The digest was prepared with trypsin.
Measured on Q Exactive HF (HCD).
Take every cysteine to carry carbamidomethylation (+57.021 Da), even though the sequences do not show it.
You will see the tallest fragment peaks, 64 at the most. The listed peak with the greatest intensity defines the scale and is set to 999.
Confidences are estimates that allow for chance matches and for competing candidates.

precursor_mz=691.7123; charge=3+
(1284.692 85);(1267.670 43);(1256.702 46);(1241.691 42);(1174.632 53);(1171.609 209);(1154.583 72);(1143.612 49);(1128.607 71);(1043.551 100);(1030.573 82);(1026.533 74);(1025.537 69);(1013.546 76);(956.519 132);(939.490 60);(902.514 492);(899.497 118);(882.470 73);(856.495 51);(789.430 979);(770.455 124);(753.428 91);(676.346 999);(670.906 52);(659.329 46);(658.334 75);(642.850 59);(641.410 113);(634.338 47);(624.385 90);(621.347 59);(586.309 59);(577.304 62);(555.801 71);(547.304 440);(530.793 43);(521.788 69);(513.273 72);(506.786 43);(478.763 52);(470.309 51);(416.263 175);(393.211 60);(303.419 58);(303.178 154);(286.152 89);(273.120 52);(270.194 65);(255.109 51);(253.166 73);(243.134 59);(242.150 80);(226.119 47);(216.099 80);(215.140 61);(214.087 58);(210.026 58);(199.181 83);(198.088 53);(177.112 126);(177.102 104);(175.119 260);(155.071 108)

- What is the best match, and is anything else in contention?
  IRLSK[+43.0058]EEGSQLIEMLQR
ID confidence: good, 90%

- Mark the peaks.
  175.119 y1
198.088 internal SQ-H2O
215.140 internal IE-CO
216.099 internal SQ
242.150 internal QL
243.134 internal IE
253.166 b2-NH3
255.109 internal GSQ-H2O
270.194 b2
273.120 internal GSQ
286.152 y2-NH3
303.178 y2
416.263 y3
470.309 b4
478.763 b8++
506.786 y8-H2O++
513.273 b9-H2O++
547.304 y4
577.304 b10-H2O++
586.309 b10++
624.385 b5-NH3
634.338 b11-NH3++
641.410 b5
642.850 b11++
658.334 y5-H2O
676.346 y5
753.428 b6-NH3
770.455 b6
789.430 y6
882.470 b7-NH3
899.497 b7
902.514 y7
939.490 b8-NH3
956.519 b8
1013.546 y8-NH3
1025.537 b9-H2O
1026.533 b9-NH3
1030.573 y8
1043.551 b9
1143.612 a10
1154.583 b10-NH3
1171.609 b10
1174.632 y10
1256.702 a11
1267.670 b11-NH3
1284.692 b11

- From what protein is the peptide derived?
  Uncharacterized protein (NITINOP_2115, A0A0S4KTI3), residues 156 to 172.

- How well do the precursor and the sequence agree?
  A theoretical m/z of 691.7089 puts the error at +4.9 ppm.